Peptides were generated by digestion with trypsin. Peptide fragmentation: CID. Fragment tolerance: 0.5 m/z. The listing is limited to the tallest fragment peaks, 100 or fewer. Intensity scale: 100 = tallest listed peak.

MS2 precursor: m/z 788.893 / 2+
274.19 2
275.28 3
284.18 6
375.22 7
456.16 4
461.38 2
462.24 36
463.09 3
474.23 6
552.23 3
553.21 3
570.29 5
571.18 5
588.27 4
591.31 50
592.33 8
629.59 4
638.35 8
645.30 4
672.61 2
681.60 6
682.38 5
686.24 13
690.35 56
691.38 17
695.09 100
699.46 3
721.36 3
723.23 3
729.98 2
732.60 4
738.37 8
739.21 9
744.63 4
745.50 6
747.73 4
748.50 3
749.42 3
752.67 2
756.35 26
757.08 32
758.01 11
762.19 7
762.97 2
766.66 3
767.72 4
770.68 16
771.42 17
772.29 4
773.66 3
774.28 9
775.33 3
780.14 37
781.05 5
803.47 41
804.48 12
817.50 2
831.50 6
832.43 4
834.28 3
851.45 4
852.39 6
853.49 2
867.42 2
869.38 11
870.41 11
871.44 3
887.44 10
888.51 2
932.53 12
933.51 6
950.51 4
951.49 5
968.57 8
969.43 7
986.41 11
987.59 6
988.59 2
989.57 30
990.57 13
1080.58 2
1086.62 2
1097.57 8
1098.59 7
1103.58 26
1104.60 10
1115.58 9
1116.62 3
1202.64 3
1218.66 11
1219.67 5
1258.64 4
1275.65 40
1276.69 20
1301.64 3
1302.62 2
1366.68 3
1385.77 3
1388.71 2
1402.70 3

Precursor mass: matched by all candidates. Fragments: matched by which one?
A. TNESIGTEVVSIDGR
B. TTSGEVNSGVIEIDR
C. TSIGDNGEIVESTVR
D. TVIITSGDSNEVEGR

C - TSIGDNGEIVESTVR.

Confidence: confident, 99%
Ion assignments:
695.09 y13^2
690.35 y6
591.31 y5
803.47 y7
1275.65 y12
780.14 prec-H2O^2
462.24 y4
989.57 y9
1103.58 y10
756.35 b8-H2O
1276.69 y12 isotope
691.38 y6 isotope
990.57 y9 isotope
804.48 y7 isotope
932.53 y8
869.38 b9-H2O
986.41 b10
1218.66 y11
887.44 b9
1104.60 y10 isotope
774.28 b8
1115.58 b11
592.33 y5 isotope
1097.57 b11-H2O
968.57 b10-H2O
638.35 y12^2
738.37 y14^2
375.22 y3
933.51 y8 isotope
474.23 b5
987.59 b10 isotope
284.18 b3-H2O
1219.67 y11 isotope
570.29 b6-H2O
645.30 b7
1258.64 y12-NH3
456.16 b5-H2O
588.27 b6
1116.62 b11 isotope
463.09 y4 isotope
1202.64 b12
775.33 b8 isotope
1402.70 b14
1388.71 y13
1086.62 y10-NH3
888.51 b9 isotope